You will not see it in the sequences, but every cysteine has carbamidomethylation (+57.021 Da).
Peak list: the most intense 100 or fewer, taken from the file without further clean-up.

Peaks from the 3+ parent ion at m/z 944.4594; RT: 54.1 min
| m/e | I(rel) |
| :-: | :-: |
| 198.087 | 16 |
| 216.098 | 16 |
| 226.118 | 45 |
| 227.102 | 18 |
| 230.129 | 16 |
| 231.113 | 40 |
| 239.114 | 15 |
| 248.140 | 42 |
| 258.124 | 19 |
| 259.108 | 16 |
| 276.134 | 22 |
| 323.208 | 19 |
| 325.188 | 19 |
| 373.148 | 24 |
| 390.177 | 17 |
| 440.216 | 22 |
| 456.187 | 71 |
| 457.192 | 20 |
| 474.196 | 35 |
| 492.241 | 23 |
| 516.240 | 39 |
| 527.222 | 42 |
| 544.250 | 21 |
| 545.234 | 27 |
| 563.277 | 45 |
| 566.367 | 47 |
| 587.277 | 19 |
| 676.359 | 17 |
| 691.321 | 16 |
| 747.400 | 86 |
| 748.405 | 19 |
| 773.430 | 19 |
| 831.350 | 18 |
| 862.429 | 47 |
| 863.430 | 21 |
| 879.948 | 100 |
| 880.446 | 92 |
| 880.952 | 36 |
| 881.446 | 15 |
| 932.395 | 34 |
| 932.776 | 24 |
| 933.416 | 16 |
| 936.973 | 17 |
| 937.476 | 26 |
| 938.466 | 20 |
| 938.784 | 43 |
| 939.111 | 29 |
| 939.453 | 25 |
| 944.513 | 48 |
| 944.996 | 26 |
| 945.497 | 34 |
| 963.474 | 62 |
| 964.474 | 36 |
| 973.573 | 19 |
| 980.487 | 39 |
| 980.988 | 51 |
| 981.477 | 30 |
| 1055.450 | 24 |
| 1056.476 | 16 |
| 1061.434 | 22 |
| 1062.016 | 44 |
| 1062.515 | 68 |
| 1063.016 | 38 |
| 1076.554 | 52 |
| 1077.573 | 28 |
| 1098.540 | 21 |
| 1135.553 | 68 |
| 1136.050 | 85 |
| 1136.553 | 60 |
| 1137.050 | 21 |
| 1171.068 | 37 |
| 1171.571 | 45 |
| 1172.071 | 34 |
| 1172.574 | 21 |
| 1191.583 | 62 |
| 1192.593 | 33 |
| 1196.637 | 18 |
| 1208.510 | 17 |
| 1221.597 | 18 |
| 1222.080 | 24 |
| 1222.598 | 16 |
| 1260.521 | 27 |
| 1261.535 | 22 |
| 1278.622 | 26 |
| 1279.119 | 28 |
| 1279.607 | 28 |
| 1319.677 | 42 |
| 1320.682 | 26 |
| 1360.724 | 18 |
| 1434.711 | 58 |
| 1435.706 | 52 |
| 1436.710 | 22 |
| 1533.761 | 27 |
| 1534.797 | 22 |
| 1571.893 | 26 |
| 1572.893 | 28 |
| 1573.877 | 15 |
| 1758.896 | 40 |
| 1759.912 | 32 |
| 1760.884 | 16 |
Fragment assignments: -
Best match: no peptide assigned
Measured neutral mass: 2830.356 Da

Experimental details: Digestion of the proteins employed trypsin. Acquired on Q Exactive HF with HCD.